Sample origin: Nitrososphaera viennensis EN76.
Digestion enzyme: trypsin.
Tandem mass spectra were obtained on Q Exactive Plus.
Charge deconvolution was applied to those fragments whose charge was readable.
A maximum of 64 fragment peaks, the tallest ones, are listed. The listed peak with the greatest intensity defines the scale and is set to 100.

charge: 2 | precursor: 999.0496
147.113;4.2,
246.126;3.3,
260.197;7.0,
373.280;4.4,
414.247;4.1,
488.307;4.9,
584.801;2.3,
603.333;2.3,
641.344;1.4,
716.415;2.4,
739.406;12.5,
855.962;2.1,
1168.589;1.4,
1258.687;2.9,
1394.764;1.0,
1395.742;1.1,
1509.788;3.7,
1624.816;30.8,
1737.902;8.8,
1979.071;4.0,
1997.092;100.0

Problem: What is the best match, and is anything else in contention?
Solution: RKEPLDQTAEILDDIIK
Conf.: 99%

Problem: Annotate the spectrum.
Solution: 1997.092 = p, 1624.816 = b_14, 739.406 = b_6, 1737.902 = b_15, 260.197 = y_2, 488.307 = y_4, 373.280 = y_3, 147.113 = y_1, 414.247 = b_3, 1509.788 = b_13, 1258.687 = y_11, 716.415 = y_6, 584.801 = b_10++, 603.333 = y_5, 1168.589 = b_10, 641.344 = b_11++, 1394.764 = b_12

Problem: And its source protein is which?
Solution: Glucose/ribitol dehydrogenase family protein (sdr-1, A0A060HH82), residues 42 to 58.